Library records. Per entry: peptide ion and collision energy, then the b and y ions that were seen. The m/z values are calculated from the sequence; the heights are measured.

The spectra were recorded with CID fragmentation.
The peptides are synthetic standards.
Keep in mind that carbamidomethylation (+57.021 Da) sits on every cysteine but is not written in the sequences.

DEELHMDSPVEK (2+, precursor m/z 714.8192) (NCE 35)
[942.435, 100] "y_8" | [805.376, 85] "y_7" | [559.309, 72] "y_5" | [870.330, 64] "b_7" | [472.277, 57] "y_4" |
[674.336, 46] "y_6" | [624.262, 41] "b_5" | [657.306, 32] "y_11^2" | [755.303, 29] "b_6" | [528.263, 27] "y_9^2" |
[1282.526, 27] "b_11" | [374.119, 24] "b_3" | [1153.483, 24] "b_10" | [957.362, 23] "b_8" | [592.784, 21] "y_10^2" |
[1055.519, 17] "y_9" | [245.077, 12] "b_2" | [276.155, 8] "y_2" | [487.203, 7] "b_4" | [375.224, 5] "y_3" |
[1184.562, 4] "y_10" | [641.766, 3] "b_11^2" | [527.711, 2] "b_9^2" | [1054.415, 2] "b_9" | [577.245, 1] "b_10^2"

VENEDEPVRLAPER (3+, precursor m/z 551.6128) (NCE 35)
[712.860, 100] "y_12^2" | [777.381, 12] "y_13^2" | [533.804, 10] "y_9^2" | [655.839, 8] "y_11^2" | [229.118, 7] "b_2" |
[591.317, 7] "y_10^2" | [469.283, 6] "y_8^2" | [201.111, 5] "y_3^2" | [626.812, 5] "b_11^2" | [401.214, 4] "y_3" |
[472.204, 2] "b_4" | [587.231, 2] "b_5"

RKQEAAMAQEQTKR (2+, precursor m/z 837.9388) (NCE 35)
[1500.759, 100] "b_13" | [1133.573, 67] "y_10" | [1143.557, 67] "b_10" | [532.320, 59] "y_4" | [759.888, 55] "y_13^2" |
[542.305, 34] "b_4" | [789.421, 28] "y_6" | [815.419, 27] "b_7" | [750.883, 23] "b_13^2" | [1062.536, 15] "y_9" |
[1271.616, 15] "b_11" | [1518.769, 12] "y_13" | [991.499, 11] "y_8" | [684.379, 10] "b_6" | [886.456, 10] "b_8" |
[1262.616, 10] "y_11" | [860.458, 8] "y_7" | [1014.515, 7] "b_9" | [661.363, 6] "y_5" | [1372.664, 5] "b_12" |
[1390.674, 5] "y_12" | [285.203, 4] "b_2" | [413.262, 4] "b_3" | [686.836, 3] "b_12^2" | [303.214, 2] "y_2" |
[430.733, 2] "y_7^2" | [507.761, 2] "b_9^2" | [613.342, 2] "b_5"

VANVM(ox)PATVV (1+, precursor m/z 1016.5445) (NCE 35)
[899.466, 100] "b_9" | [486.292, 32] "y_5" | [917.476, 15] "y_9" | [699.349, 11] "b_7" | [633.328, 10] "y_6" |
[800.397, 10] "b_8" | [531.260, 6] "b_5" | [628.312, 2] "b_6" | [846.439, 2] "y_8" | [384.224, 1] "b_4"

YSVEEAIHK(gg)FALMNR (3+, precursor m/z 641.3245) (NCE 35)
[786.901, 100] "y_12^2" | [836.435, 57] "y_13^2" | [604.324, 37] "y_5" | [695.344, 27] "b_11^2" | [722.380, 26] "y_11^2" |
[879.951, 26] "y_14^2" | [533.286, 25] "y_4" | [622.340, 23] "y_9^2" | [565.798, 17] "y_8^2" | [751.392, 16] "y_6" |
[420.202, 14] "y_3" | [657.859, 14] "y_10^2" | [659.825, 11] "b_10^2" | [251.103, 10] "b_2" | [497.269, 8] "y_7^2" |
[479.214, 4] "b_4" | [586.291, 4] "b_9^2" | [817.406, 4] "b_13^2" | [289.162, 3] "y_2" | [608.256, 3] "b_5" |
[679.293, 3] "b_6" | [792.377, 3] "b_7" | [929.436, 3] "b_8" | [993.530, 3] "y_7" | [1130.589, 1] "y_8"

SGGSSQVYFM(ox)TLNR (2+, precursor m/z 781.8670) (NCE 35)
[960.461, 100] "y_7" | [797.397, 43] "y_6" | [1059.529, 36] "y_8" | [1060.440, 25] "b_10" | [650.329, 24] "y_5" |
[603.273, 20] "b_7" | [503.294, 19] "y_4" | [766.337, 13] "b_8" | [1187.588, 10] "y_9" | [1274.572, 10] "b_12" |
[504.205, 9] "b_6" | [289.162, 8] "y_2" | [913.405, 7] "b_9" | [402.246, 5] "y_3" | [709.840, 4] "y_12^2" |
[738.351, 3] "y_13^2" | [1161.488, 3] "b_11" | [1388.615, 3] "b_13" | [637.814, 2] "y_10^2" | [681.330, 2] "y_11^2" |
[376.146, 1] "b_5"